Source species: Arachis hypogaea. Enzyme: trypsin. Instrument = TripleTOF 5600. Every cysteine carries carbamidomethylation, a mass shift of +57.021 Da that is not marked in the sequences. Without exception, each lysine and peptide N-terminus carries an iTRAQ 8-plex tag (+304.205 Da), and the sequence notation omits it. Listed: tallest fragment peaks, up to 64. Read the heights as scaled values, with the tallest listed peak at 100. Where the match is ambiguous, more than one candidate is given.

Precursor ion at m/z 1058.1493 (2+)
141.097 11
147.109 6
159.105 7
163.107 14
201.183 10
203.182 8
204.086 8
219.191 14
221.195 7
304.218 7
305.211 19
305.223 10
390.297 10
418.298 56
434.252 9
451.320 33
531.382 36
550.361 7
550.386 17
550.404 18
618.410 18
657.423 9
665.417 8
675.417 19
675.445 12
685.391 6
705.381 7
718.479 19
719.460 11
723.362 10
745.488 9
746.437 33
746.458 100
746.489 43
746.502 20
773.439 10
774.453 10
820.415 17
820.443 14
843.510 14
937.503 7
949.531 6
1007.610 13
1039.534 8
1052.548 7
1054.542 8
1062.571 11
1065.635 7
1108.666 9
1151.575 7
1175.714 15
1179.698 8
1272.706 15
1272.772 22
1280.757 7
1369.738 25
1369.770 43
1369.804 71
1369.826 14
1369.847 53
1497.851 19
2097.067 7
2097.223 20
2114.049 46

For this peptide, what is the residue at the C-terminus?
Residue: lysine (K).

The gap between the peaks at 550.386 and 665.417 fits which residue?
The spacing of 115.031 matches aspartate (D), whose residue mass is 115.027.

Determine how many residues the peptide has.
16 residues.

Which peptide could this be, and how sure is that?
LLSGAPPPAATGLDVK, 99%

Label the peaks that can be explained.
{"b5": 746.458, "y11": 1369.804, "b1": 418.298, "b2": 531.382, "y1": 451.320, "y13": 1497.851, "tag ion": 305.211, "a5": 718.479, "b3": 618.410, "y2": 550.386, "y9": 1175.714, "b6": 843.510, "y7": 1007.610, "b4": 675.445, "a1": 390.297, "b9": 1108.666, "b4-H2O": 657.423, "b10": 1179.698, "y3": 665.417, "b11": 1280.757, "y11^2+": 685.391}

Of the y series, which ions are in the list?
y1, y2, y3, y7, y9, y11 and y13.

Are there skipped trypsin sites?
There are none.

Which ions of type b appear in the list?
b1, b2, b3, b4, b5, b6, b9, b10 and b11.